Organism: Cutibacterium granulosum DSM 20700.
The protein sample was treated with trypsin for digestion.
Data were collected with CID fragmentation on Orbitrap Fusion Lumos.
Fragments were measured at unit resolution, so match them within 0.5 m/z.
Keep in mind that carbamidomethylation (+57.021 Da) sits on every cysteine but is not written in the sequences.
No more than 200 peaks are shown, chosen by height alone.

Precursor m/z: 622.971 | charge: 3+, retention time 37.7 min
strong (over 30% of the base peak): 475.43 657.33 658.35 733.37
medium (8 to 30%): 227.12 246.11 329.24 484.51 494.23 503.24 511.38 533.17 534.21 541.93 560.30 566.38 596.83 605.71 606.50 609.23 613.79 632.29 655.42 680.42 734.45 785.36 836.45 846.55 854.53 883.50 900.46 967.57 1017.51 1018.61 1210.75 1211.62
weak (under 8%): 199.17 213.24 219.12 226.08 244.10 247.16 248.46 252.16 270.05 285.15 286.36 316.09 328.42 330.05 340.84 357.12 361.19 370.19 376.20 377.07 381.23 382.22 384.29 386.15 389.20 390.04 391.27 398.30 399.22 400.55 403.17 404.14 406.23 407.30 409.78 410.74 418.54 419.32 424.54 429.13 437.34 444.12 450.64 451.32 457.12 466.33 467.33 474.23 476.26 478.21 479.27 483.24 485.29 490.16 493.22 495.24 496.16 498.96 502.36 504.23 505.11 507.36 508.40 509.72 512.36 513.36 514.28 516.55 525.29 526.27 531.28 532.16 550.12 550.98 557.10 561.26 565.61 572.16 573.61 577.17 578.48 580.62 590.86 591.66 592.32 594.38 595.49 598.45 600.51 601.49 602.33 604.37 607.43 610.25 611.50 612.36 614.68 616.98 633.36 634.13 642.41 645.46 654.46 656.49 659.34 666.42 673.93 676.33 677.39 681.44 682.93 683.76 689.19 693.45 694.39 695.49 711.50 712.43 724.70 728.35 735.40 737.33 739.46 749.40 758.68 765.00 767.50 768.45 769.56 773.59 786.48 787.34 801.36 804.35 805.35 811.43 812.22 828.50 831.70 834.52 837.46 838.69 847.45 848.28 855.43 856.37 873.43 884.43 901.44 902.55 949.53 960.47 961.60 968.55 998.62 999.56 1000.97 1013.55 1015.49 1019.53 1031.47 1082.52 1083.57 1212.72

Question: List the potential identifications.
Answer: HGVIAMASSLDQPGPCAR (prob. 99%)

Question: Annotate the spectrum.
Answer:
246.11	y2+
406.23	y3+
503.24	y4+
560.30	y5+
657.33	y6+
329.24	y6++
785.36	y7+
900.46	y8+
1013.55	y9+
407.30	b4+
609.23	b6+
680.42	b7+
854.53	b9+
967.57	b10+
484.51	b10++
1210.75	b12+
605.71	b12++
883.50	y8-NH3+
836.45	b9-H2O+
475.43	b10-H2O++
596.83	b12-H2O++
541.93	b11++ or y10-H2O++
504.23	y4+ isotope
561.26	y5+ isotope
610.25	b6+ isotope
658.35	y6+ isotope
681.44	b7+ isotope
786.48	y7+ isotope
837.46	b9-H2O+ isotope
855.43	b9+ isotope
884.43	y8-NH3+ isotope
901.44	y8+ isotope
968.55	b10+ isotope
1211.62	b12+ isotope

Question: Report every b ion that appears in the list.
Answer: b4, b6, b7, b9, b10 and b12.

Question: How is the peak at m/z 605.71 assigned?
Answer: Assignment for m/z 605.71: b12++, i.e. the first 12 residues (HGVIAMASSLDQ), charge 2+.

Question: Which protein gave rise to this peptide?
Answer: Glutamyl-tRNA(Gln) amidotransferase subunit A (gatA, A0A9X5LTY4), residues 202 to 219 (other genes whose proteins hold it: 1).

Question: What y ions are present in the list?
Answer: y2, y3, y4, y5, y6, y7, y8 and y9.